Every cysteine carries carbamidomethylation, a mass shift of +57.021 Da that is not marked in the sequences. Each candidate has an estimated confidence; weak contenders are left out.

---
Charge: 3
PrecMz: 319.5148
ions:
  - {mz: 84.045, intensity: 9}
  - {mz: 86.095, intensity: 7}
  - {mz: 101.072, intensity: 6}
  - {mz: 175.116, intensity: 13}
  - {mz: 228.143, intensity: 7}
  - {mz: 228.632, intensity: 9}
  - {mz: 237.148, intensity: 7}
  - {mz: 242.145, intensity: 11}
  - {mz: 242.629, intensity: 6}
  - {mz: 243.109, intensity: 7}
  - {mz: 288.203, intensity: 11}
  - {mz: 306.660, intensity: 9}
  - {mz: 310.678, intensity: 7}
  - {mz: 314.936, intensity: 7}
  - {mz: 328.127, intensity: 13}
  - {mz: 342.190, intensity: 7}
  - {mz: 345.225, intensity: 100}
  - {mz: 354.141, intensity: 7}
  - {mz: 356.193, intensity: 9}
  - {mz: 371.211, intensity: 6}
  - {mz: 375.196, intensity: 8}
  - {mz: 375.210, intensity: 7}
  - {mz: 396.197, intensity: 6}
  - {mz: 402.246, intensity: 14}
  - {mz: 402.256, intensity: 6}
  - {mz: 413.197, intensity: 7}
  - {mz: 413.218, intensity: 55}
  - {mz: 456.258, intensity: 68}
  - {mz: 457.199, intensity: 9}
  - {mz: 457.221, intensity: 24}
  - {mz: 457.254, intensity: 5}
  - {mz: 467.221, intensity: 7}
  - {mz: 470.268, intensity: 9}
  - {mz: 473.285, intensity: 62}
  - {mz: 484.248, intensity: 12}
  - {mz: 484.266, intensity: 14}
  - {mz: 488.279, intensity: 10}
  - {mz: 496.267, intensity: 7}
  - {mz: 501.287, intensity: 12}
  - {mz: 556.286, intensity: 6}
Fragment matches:
m/z 84.045: imm Q-NH3
m/z 86.095: imm L/I
m/z 101.072: imm Q
m/z 175.116: y1
m/z 228.632: y4-NH3^2
m/z 237.148: y4^2
m/z 242.145: b2
m/z 243.109: internal QN
m/z 288.203: y2
m/z 345.225: y3
m/z 356.193: b3
m/z 413.218: b4
m/z 456.258: y4-NH3
m/z 467.221: b5-NH3
m/z 473.285: y4
m/z 484.248: b5
First choice: IQNGAQGIR
Probability correct: 99%
Calculated mass: 955.5199 Da
Cleavages seen: 7 of 8
Protein match: Heterogeneous nuclear ribonucleoprotein H (HNRNPH1, P31943)
Protein positions: 36-44

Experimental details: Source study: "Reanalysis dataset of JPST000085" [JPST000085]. The origin of the sample is Homo sapiens. Experimental condition: strain: 585A1 induced pluripotent stem cell line; material: cells. Digestion was done with trypsin. Data were collected on TripleTOF 5600.